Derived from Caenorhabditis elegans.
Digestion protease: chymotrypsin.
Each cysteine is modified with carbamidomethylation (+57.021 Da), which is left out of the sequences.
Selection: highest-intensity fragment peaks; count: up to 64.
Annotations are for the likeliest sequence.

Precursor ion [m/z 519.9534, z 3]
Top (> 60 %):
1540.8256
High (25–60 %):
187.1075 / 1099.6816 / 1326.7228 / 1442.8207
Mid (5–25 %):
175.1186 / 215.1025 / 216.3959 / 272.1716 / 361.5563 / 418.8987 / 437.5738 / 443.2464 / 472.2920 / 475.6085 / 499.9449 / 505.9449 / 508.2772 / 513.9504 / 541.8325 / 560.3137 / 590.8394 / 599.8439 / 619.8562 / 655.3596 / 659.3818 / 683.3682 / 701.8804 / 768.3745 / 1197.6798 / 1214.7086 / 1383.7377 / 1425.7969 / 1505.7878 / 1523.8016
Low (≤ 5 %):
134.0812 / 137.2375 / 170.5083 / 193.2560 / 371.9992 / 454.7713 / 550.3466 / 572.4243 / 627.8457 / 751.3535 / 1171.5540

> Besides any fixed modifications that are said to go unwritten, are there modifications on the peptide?
No reportable modification.

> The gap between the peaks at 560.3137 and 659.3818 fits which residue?
The interval measures 99.0681 and matches valine (V), residue mass 99.0684.

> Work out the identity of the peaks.
y1 +R (175.1186), y4 +QKE (560.3137), y5 +V (659.3818), y7²⁺ +RK (472.2920), y8 +R (1099.6816), y8²⁺ (550.3466), y9 +D (1214.7086), y11 +VE (1442.8207), b2 +DV (215.1025), b10²⁺ (627.8457), b11 +E (1383.7377), y8-NH3²⁺ (541.8325), y9-NH3 (1197.6798), y10-NH3 (1326.7228), y11-NH3 (1425.7969), b11-H2O²⁺ (683.3682), a2 (187.1075), prec-H2O³⁺ (513.9504)

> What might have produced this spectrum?
1. DVEDRRKVQKER [confident]

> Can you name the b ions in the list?
b2, b10 and b11.

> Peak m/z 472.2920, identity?
Ion y7²⁺ is the peak at m/z 472.2920: the last 7 residues (RKVQKER), charge 2+.